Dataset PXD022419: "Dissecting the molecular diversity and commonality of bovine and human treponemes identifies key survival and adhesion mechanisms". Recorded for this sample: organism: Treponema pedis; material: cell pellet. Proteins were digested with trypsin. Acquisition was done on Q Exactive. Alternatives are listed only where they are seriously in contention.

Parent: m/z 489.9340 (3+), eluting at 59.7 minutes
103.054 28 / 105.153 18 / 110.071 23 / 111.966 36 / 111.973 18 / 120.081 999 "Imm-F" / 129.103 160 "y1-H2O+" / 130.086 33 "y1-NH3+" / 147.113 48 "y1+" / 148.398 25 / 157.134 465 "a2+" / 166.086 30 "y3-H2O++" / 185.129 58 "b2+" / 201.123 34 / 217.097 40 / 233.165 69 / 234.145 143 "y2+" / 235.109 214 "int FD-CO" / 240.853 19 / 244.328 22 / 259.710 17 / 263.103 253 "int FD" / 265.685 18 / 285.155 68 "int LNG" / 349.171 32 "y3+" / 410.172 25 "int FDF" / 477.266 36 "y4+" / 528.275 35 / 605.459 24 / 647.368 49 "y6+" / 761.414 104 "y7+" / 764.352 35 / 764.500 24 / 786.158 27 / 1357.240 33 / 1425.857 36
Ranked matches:
* ALFDFLNGIKDSK	0.99
Chemical formula: C68H106N16O20
Theoretical neutral mass: 1466.7769 Da
Precursor mass error: +2.2 ppm
Bonds covered: 7 of 12
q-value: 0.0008
Measured neutral mass: 1466.780 Da
Order not fixed by the main ion series: A1-L2, F3-L6, G8-I9